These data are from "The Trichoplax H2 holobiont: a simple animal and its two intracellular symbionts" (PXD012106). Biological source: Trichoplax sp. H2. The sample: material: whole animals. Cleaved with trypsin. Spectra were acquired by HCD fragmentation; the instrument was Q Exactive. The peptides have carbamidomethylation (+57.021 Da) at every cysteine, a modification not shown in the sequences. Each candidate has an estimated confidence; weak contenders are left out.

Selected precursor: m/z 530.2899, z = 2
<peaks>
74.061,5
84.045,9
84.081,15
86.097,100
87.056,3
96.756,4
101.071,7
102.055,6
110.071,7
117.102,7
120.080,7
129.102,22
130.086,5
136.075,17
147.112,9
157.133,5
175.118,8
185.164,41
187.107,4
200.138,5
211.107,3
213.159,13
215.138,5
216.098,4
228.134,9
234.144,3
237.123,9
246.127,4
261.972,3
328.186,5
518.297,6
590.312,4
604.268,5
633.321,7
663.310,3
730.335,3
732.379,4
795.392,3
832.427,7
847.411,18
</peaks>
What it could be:
#1 IVDVDGTNVK: 99%
Chemical formula: C45H78N12O17
Monoisotopic mass: 1058.5608 Da
Error: +4.2 ppm
Explained intensity: 64%
Bonds covered: 5 of 9
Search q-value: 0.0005
Source protein: small monomeric GTPase (TRIADDRAFT_20540, B3RML2)
Order taken from the database: I1-V2, G6-V9
Interpreted peaks:
147.112 → y1
518.297 → y5
633.321 → y6
732.379 → y7
847.411 → y8
213.159 → b2
328.186 → b3
129.102 → y1-H2O
130.086 → y1-NH3
185.164 → a2
216.098 → int TN
74.061 → immonium T
84.081 → immonium K-NH3
86.097 → immonium L/I
87.056 → immonium N